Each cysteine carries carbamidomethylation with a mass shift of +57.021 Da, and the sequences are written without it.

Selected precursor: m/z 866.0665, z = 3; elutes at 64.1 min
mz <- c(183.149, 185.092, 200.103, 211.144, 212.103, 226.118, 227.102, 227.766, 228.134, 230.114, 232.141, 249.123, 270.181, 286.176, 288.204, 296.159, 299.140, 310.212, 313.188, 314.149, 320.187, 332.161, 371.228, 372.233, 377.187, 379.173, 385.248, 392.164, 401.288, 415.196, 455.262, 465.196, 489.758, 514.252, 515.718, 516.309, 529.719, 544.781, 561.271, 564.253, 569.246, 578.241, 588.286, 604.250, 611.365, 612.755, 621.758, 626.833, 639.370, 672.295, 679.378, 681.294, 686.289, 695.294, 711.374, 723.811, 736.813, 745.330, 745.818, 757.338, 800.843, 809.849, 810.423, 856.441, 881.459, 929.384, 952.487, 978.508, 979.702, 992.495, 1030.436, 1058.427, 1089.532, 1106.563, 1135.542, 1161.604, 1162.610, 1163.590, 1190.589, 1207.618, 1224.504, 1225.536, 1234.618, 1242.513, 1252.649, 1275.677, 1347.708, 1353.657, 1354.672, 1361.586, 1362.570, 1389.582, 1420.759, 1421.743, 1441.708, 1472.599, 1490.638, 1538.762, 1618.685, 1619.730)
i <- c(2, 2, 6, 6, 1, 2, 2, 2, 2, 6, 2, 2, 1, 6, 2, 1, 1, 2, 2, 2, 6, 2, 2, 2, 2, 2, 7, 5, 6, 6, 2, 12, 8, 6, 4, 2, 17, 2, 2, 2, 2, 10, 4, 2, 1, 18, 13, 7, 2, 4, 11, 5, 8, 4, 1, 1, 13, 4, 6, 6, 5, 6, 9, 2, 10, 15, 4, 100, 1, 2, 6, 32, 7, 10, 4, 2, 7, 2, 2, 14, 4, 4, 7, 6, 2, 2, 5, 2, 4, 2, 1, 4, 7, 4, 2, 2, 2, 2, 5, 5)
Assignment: RYGHNEGDEPSFTQPAMYDIIR
How sure: 0.99
PTMs: none
Monoisotopic mass: 2595.1812 Da
Explained intensity: 71%
Bond coverage: 15 of 21
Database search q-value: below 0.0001
Protein's organism: Myxococcus xanthus
Measured neutral mass: 2595.178 Da
Explained peaks:
185.092	int PS
212.103	int TQ-H2O
226.118	int QP
227.102	int EP
230.114	int TQ
249.123	int FT
288.204	y2
314.149	int PSF-H2O
332.161	int PSF
379.173	b6++
401.288	y3
465.196	b8++
489.758	y8++
514.252	b4
516.309	y4
529.719	b9++
544.781	y9-H2O++
561.271	int PSFTQ
569.246	b10-H2O++
578.241	b10++
612.755	b11-H2O++
621.758	b11++
679.378	y5
686.289	b12-H2O++
695.294	b12++
736.813	b13-H2O++
745.818	b13++
757.338	b6
800.843	b14-H2O++
809.849	b14++
810.423	y6
881.459	y7
929.384	b8
978.508	y8
1030.436	a9
1058.427	b9
1089.532	y9-NH3
1106.563	y9
1190.589	y10-NH3
1207.618	y10
1224.504	b11-H2O
1242.513	b11
1354.672	y11
1361.586	a12
1389.582	b12
1441.708	y12
1472.599	b13-H2O
1490.638	b13
1538.762	y13
1618.685	b14

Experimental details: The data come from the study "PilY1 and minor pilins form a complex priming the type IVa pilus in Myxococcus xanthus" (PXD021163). Sample source (organism): Myxococcus xanthus DK 1622. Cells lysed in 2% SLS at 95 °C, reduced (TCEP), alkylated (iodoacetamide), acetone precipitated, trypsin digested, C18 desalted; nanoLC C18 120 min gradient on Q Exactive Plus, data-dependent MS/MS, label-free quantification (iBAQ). Sample details: strain: DK1622 derivative. The digesting enzyme was trypsin.